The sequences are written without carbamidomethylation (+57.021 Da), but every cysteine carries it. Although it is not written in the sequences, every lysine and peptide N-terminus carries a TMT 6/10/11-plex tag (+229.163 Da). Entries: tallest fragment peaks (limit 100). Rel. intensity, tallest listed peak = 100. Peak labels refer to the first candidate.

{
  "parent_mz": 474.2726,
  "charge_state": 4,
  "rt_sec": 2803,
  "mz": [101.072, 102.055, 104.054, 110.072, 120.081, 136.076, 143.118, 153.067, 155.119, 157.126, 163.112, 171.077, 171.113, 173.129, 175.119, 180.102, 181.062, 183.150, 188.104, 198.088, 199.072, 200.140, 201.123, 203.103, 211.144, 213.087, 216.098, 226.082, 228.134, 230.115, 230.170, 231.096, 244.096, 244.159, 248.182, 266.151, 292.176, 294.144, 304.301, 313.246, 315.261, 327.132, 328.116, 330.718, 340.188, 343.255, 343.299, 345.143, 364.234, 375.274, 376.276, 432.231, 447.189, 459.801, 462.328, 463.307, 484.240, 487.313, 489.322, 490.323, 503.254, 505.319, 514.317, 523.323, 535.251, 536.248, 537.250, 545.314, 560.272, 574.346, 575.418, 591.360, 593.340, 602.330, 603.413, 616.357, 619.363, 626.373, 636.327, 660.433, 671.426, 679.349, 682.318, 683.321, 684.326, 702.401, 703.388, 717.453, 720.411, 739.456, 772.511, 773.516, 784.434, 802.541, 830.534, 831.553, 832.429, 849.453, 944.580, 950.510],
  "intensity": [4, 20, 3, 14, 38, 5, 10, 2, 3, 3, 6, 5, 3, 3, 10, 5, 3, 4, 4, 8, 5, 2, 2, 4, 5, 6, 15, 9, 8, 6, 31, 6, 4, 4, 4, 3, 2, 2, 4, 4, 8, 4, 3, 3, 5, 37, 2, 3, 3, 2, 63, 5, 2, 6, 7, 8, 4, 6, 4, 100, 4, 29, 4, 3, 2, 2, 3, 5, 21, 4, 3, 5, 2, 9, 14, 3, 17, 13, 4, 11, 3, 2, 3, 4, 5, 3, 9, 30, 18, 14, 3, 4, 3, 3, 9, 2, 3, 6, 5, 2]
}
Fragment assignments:
376.276: y_1
505.319: y_2
619.363: y_3
720.411: y_4
849.453: y_5
950.510: y_6
343.255: b_1
490.323: b_2
603.413: b_3
660.433: b_4
717.453: b_5
830.534: b_6
944.580: b_7
487.313: y_2-H2O
244.159: y_2-H2O++
602.330: y_3-NH3
702.401: y_4-H2O
703.388: y_4-NH3
832.429: y_5-NH3
315.261: a_1
462.328: a_2
575.418: a_3
802.541: a_6
143.118: internal IG-CO
171.113: internal IG
188.104: internal NT-CO
198.088: internal NT-H2O
200.140: internal LN-CO
203.103: internal TE-CO
213.087: internal TE-H2O
216.098: internal NT
226.082: internal NE-H2O
228.134: internal LN
231.096: internal TE
244.096: internal NE
327.132: internal NTE-H2O
345.143: internal NTE
102.055: Imm-E
120.081: Imm-F
230.170: cleaved tag
Top hit: LFIGGLNTETNEK (99%)
Modifications: only the fixed ones; Formula: C79[13C]8H142N18[15N]2O26; Calculated mass: 1893.0613 Da; Backbone bonds with an ion: 12 of 12; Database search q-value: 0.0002; Order not fixed by the main ion series: none

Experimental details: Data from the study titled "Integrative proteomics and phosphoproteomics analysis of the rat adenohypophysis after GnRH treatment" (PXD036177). The sample material stems from Rattus norvegicus. The sample: material: adenohypophysis; multiplexed conditions: negative control and GnRH (gonadorelin) treated. Peptides were produced with trypsin as the protease. Instrument: Q Exactive HF, HCD.